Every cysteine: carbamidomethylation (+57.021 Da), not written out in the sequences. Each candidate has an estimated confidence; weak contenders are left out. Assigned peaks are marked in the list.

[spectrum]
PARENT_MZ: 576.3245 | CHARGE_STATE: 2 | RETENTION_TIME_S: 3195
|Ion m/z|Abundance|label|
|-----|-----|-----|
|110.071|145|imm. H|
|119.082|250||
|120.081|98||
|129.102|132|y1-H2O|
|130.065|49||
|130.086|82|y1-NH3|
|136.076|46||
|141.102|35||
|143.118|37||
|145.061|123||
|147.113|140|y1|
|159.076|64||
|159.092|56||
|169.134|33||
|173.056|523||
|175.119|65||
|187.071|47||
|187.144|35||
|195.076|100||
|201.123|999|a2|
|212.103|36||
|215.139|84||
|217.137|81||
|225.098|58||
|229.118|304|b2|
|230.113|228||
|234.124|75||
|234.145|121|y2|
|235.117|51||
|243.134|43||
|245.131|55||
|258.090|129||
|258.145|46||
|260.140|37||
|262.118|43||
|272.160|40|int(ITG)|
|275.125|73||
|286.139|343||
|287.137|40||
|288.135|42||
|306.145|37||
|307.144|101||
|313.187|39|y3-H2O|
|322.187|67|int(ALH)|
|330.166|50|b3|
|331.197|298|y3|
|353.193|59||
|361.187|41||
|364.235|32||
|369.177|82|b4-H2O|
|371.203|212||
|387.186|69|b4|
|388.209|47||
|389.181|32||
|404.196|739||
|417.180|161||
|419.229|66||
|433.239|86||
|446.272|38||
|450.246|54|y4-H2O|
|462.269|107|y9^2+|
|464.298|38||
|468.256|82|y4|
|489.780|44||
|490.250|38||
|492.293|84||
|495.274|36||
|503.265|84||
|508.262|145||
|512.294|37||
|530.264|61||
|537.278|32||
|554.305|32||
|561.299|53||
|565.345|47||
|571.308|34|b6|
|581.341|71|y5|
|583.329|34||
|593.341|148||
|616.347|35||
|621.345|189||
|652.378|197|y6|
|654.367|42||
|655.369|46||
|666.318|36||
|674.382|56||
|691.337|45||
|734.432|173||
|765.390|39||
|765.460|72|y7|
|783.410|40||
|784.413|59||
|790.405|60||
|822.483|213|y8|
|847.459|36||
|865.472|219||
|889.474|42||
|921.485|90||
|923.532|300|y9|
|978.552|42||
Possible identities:
1. DITGLALHPSK	near certain, 99%
Elemental formula: C51H86N14O16; Mass error: -0.2 ppm; Intensity explained: 35%; Bond coverage: 9 of 10; Organism: Phaffia rhodozyma; Precursor neutral mass: 1150.634 Da

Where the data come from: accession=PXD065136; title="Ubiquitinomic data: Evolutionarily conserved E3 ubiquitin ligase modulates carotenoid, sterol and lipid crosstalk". organism=Phaffia rhodozyma. Conditions of this sample: strain: CBS 6938; genotype: wild type; material: cells; time: 12 h culture; extract: K-ε-GG ubiquitin remnant peptide enrichment. The protease here was trypsin. Instrument: Q Exactive HF-X; fragmentation: HCD.